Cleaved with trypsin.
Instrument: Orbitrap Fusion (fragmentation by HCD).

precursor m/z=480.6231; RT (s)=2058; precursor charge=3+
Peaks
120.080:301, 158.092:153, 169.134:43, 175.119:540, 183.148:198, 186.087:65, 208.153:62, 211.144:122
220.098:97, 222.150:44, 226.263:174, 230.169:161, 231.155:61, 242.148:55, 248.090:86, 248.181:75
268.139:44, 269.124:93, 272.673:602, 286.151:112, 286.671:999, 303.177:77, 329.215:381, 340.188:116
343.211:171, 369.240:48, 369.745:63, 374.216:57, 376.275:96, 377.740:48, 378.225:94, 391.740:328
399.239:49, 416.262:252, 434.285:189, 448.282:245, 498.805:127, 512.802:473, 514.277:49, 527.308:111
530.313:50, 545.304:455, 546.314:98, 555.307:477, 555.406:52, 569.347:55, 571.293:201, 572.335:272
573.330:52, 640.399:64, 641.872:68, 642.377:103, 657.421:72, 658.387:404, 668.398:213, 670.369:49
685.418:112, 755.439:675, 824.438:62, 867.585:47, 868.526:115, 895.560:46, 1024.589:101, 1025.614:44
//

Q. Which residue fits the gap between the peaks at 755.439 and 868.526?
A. The peaks are 113.087 apart, matching leucine or isoleucine (L/I) with residue mass 113.084.

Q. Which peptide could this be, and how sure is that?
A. (tmt)-RGEIPLELQR
Estimated probability: 0.99

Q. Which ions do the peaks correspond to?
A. [(286.671, "b(3)^2"), (755.439, "y(6)"), (175.119, "y(1)"), (555.307, "b(3)-NH3"), (512.802, "b(7)^2"), (545.304, "y(4)"), (658.387, "y(5)"), (391.740, "b(5)^2"), (572.335, "b(3)"), (416.262, "y(3)"), (448.282, "b(6)^2"), (668.398, "b(4)-NH3"), (183.148, "internal-IP-CO"), (343.211, "b(4)^2"), (230.169, "intact tag"), (158.092, "y(1)-NH3"), (211.144, "internal-IP"), (340.188, "internal-EIP"), (868.526, "y(7)"), (286.151, "y(2)-NH3"), (685.418, "b(4)"), (1024.589, "b(7)"), (378.225, "y(6)^2"), (303.177, "y(2)"), (657.421, "a(4)"), (569.347, "b(8)^2"), (242.148, "internal-LQ"), (399.239, "y(3)-NH3"), (895.560, "b(6)"), (222.150, "b(2)^2")]